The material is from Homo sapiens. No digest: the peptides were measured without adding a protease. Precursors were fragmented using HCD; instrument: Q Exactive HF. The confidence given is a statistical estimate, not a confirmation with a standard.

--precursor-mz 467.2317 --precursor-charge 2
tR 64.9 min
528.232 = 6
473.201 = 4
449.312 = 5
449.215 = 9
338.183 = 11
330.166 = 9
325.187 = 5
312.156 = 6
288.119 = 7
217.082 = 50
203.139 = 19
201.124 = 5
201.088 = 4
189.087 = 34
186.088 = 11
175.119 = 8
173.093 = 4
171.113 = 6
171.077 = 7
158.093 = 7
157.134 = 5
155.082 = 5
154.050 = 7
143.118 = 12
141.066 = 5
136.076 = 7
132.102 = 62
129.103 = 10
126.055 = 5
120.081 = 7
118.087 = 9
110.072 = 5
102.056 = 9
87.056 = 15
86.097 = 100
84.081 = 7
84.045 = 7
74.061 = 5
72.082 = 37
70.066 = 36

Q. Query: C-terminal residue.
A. Leucine or isoleucine, i.e. L/I.

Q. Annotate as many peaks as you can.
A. 84.05 [immonium E-H2O]; 86.10 [immonium L/I]; 87.06 [immonium N]; 102.06 [immonium E]; 132.10 [y1]; 158.09 [internal AN-CO]; 173.09 [internal EA-CO]; 186.09 [internal AN]; 189.09 [a2]; 201.09 [internal EA]; 201.12 [internal LS]; 203.14 [y2]; 217.08 [b2]; 288.12 [internal SEA]; 312.16 [b3-H2O]; 330.17 [b3]; 528.23 [b5-H2O]

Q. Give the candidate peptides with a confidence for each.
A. SELSEANAL (prob. 98%)